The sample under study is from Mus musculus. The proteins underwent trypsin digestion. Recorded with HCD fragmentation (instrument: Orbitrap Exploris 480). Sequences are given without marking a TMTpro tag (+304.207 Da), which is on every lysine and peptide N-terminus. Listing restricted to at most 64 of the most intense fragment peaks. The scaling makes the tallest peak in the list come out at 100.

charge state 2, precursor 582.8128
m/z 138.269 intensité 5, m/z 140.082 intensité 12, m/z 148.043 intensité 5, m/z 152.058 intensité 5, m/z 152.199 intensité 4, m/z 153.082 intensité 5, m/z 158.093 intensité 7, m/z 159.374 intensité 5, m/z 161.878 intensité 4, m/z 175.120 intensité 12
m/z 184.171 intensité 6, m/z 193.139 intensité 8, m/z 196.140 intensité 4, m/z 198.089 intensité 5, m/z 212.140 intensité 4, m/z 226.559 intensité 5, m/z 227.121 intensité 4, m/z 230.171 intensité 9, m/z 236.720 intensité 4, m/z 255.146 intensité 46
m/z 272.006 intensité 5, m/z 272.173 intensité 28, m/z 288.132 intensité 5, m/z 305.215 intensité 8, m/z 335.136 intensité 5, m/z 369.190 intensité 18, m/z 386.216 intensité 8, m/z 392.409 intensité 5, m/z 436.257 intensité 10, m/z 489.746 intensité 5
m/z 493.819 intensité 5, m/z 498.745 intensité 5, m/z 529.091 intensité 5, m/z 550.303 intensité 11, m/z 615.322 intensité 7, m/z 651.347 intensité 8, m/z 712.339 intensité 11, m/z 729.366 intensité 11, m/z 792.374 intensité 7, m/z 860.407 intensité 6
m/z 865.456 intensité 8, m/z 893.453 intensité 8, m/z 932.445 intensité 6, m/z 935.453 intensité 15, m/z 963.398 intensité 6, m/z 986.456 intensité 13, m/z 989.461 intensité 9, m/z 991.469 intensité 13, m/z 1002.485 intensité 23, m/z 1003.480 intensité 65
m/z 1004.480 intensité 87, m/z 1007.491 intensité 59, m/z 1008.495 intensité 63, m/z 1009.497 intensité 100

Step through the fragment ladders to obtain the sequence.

The precursor sits at m/z 582.8128 with charge 2+, so the neutral mass is 1163.611 Da.

From a start of water plus a proton (19.018), the y ions read from the C-terminal end:
y1 175.120: +156.102 = R
y2 272.173: +97.053 = P
y3 386.216: +114.043 = N
y5 615.322: +229.106 = a mass that would fit Q + T
y6 729.366: +114.044 = N
Subtract the last y ion from the whole peptide (MH+): 435.25 = M with the terminal +304.21

We read the b series from the N-terminus, starting from a proton (1.007):
b1 436.257: +435.250 = M with the terminal +304.21
b2 550.303: +114.046 = N
b3 651.347: +101.044 = T
b5 893.453: +242.106 = a mass that would fit N + Q
Remaining mass between the last b ion and MH+ - H2O: 253.15 = a mass that would fit P + R

b 651.347 plus y 386.216 differs from the neutral mass plus two protons by 128.06 = Q

The peptide assignment is MNTQNPR, for which the calculated mass is 1163.604 Da.

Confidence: secure, 99%
Matched peaks: 158.093 is y1-NH3; 175.120 is y1; 255.146 is y2-NH3; 272.173 is y2; 305.215 is cleaved tag; 369.190 is y3-NH3; 386.216 is y3; 436.257 is b1; 550.303 is b2; 615.322 is y5; 651.347 is b3; 712.339 is y6-NH3; 729.366 is y6; 865.456 is a5; 893.453 is b5